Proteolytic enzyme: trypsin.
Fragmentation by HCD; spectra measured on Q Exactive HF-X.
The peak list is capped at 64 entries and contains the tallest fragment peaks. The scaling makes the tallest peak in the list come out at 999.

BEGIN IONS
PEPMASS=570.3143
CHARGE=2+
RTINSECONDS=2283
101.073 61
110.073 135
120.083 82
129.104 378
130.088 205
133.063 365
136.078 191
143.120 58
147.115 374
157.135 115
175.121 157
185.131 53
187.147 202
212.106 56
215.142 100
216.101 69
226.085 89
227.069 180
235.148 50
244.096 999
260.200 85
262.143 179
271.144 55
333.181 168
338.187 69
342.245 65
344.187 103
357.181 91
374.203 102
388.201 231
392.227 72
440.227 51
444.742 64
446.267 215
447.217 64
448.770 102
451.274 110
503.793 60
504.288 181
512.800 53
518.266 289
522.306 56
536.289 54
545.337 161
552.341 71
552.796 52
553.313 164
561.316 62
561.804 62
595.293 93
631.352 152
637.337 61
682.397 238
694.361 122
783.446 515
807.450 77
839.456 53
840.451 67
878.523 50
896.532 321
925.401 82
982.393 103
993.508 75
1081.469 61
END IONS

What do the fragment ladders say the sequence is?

The 2+ precursor ion, m/z 570.3143, has neutral mass 1138.614 Da.

y series, reading in from the C-terminus, initial value water plus a proton (19.018):
y1 147.115: +128.097 = K
y2 262.143: +115.028 = D
y3 333.181: +71.038 = A
y4 446.267: +113.086 = L/I
y5 545.337: +99.070 = V
y6 682.397: +137.060 = H
y7 783.446: +101.049 = T
y8 896.532: +113.086 = L/I
Going from the last y ion to the whole peptide (MH+): 243.09 = a gap that may be D + Q, or E + N, or G + W (this step gives no order)

b series read N-terminus first; origin at a proton (1.007):
b2 244.096: +243.089 = a gap that may be D + Q, or E + N, or G + W (this step gives no order)
b3 357.181: +113.085 = L/I
b5 595.293: +238.112 = a gap that may be H + T (this step gives no order)
b6 694.361: +99.068 = V
b7 807.450: +113.089 = L/I
b9 993.508: +186.058 = a gap that may be A + D, or E + G (this step gives no order)
Remaining mass between the last b ion and MH+ - H2O: 128.10 = K

Combined: <243.089>LTHVLADK. These steps give only the mass of each gap. Any L could be I.

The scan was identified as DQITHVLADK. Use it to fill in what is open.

DQ accounts for the 243.089 gap (calc. 243.086).
Calculated mass 1138.598 Da; observed 1138.614 Da.

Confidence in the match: 0.99
Interpreted peaks: 101.073: imm(Q) | 110.073: imm(H) | 129.104: y1-H2O+ | 130.088: y1-NH3+ | 147.115: y1+ | 157.135: LA-CO internal | 185.131: LA internal | 187.147: IT-CO internal | 215.142: IT internal | 216.101: a2+ | 226.085: b2-H2O+ | 227.069: b2-NH3+ | 244.096: b2+ | 262.143: y2+ | 333.181: y3+ | 338.187: THV internal | 357.181: b3+ | 392.227: y7++ | 446.267: y4+ | 448.770: y8++ | 451.274: ITHV internal | 503.793: y9-H2O++ | 504.288: y9-NH3++ | 512.800: y9++ | 545.337: y5+ | 561.804: precursor-NH3++ | 595.293: b5+ | 682.397: y6+ | 694.361: b6+ | 783.446: y7+ | 807.450: b7+ | 878.523: y8-H2O+ | 896.532: y8+ | 993.508: b9+